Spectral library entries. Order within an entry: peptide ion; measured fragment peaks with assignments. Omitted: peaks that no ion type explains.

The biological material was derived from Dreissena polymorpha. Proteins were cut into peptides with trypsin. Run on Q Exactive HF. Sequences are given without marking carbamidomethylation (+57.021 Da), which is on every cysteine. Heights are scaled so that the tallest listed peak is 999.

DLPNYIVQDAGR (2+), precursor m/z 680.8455
[101.071, 87] = immonium Q
[112.087, 39] = immonium R-NH3
[136.076, 264] = immonium Y
[158.092, 87] = y1-NH3
[175.119, 350] = y1
[183.149, 109] = int. LP-CO
[184.108, 140] = int. PN-CO
[201.123, 663] = a2
[211.144, 37] = int. LP
[212.103, 960] = int. PN
[229.118, 44] = b2
[244.092, 41] = int. QD
[303.178, 376] = y3
[375.166, 588] = int. PNY
[418.205, 157] = y4
[488.248, 158] = int. LPNY
[529.236, 43] = y5-NH3
[546.264, 389] = y5
[558.280, 97] = y10-NH3++
[566.790, 163] = y10++
[614.819, 114] = y11-NH3++
[645.332, 999] = y6
[672.338, 92] = precursor-NH3++
[758.415, 754] = y7
[921.478, 673] = y8
[1035.522, 398] = y9
[1132.575, 367] = y10
Confidence: very high, 99%

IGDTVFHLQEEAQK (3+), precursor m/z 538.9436
[120.081, 999] = immonium F
[129.102, 622] = y1-H2O
[130.086, 285] = y1-NH3
[147.113, 312] = y1
[171.113, 285] = b2
[258.143, 207] = a3
[274.103, 177] = int. GDT
[346.208, 58] = y3
[398.219, 62] = int. FHL
[491.749, 79] = y8++
[715.330, 144] = y6-NH3
[732.353, 159] = y6
[751.367, 294] = y13++
[845.436, 195] = y7
[982.497, 145] = y8
[1129.569, 167] = y9
Confidence: very high, 99%